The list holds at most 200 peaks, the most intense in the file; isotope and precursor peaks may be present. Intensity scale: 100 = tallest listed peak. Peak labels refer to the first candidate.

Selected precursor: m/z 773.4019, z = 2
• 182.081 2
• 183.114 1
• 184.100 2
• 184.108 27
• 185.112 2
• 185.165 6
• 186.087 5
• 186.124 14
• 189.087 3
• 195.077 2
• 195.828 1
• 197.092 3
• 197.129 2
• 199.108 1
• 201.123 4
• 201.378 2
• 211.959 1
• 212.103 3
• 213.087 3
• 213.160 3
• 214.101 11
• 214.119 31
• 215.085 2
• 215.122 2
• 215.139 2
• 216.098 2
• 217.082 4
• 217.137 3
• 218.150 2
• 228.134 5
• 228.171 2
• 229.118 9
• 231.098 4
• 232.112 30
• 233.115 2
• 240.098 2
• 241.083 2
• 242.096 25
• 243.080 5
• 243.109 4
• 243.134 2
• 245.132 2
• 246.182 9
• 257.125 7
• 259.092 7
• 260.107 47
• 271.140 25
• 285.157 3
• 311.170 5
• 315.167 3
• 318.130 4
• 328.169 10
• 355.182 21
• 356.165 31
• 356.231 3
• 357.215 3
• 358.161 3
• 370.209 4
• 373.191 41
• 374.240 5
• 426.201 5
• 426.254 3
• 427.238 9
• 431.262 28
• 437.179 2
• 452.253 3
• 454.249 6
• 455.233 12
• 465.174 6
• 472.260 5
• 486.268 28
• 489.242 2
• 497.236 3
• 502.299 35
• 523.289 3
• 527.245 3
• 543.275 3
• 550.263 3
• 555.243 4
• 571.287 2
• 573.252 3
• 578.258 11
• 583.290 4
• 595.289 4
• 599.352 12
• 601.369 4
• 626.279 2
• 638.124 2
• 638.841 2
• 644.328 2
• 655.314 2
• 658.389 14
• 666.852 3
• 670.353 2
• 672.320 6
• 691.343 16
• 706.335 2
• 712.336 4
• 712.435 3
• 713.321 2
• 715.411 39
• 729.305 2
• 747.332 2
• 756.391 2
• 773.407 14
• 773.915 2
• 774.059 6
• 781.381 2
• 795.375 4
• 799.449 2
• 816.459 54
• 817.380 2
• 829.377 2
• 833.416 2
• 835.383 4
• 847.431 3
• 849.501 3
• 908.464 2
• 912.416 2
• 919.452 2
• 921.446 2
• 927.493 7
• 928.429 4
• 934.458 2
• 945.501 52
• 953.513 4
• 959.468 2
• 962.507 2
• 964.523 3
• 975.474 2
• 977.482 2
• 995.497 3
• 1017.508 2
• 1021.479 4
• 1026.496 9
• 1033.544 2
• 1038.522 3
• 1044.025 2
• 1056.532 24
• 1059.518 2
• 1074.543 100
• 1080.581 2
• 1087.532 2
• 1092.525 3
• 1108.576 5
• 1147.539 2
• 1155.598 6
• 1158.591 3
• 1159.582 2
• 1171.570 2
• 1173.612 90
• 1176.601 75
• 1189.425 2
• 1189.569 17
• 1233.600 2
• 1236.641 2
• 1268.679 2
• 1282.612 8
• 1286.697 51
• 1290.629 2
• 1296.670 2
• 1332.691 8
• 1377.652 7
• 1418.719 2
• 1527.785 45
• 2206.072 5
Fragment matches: 246.182 = y2, 374.240 = y3, 431.262 = y4, 502.299 = y5, 601.369 = y6, 658.389 = y7, 715.411 = y8, 816.459 = y9, 945.501 = y10, 1074.543 = y11, 1173.612 = y12, 1286.697 = y13, 260.107 = b2, 373.191 = b3, 472.260 = b4, 228.171 = y2-H2O, 356.231 = y3-H2O, 357.215 = y3-NH3, 927.493 = y10-H2O, 1056.532 = y11-H2O, 1155.598 = y12-H2O, 1268.679 = y13-H2O, 242.096 = b2-H2O, 243.080 = b2-NH3, 355.182 = b3-H2O, 356.165 = b3-NH3, 454.249 = b4-H2O, 455.233 = b4-NH3, 583.290 = b5-H2O, 712.336 = b6-H2O, 713.321 = b6-NH3, 1026.496 = b10-H2O, 1282.612 = b13-H2O, 232.112 = a2, 773.407 = prec^2+, 185.165 = internal-IV-CO, 186.087 = internal-GQ, 201.123 = internal-VE-CO, 213.087 = internal-ET-H2O, 213.160 = internal-IV, 214.119 = internal-GGV, 216.098 = internal-TGG, 217.137 = internal-MI-CO, 228.134 = internal-QV, 229.118 = internal-VE, 231.098 = internal-ET, 241.083 = internal-EE-H2O, 245.132 = internal-MI, 257.125 = internal-AGQ, 259.092 = internal-EE, 285.157 = internal-GQV, 315.167 = internal-TGGV, 358.161 = internal-VEE, 215.122 = internal-GGV iso1, 233.115 = a2 iso1, 773.915 = prec^2+ iso1
Ranked matches:
* QMIVEETGGVAGQVK (firm, 99%)
Chemical formula: C65H112N18O23S; Calculated monoisotopic mass: 1544.7868 Da; Error: +1.6 ppm; Matched intensity: 61%; Cleavages seen: 12 of 14; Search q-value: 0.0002; Protein: Adenylyltransferase and sulfurtransferase UBA4 (UBA4, P38820); Protein's organism: Saccharomyces cerevisiae; Precursor neutral mass: 1544.789 Da; Order taken from the database: Q1-M2, V14-K15

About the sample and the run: Material from Saccharomyces cerevisiae was analysed. The sample: material: affinity pull-down eluate. Protease for the digest: trypsin. The peptides were measured on Orbitrap Fusion Lumos. These are deconvoluted peaks, so an ion of higher charge, the precursor included, can appear at its 1+ m/z.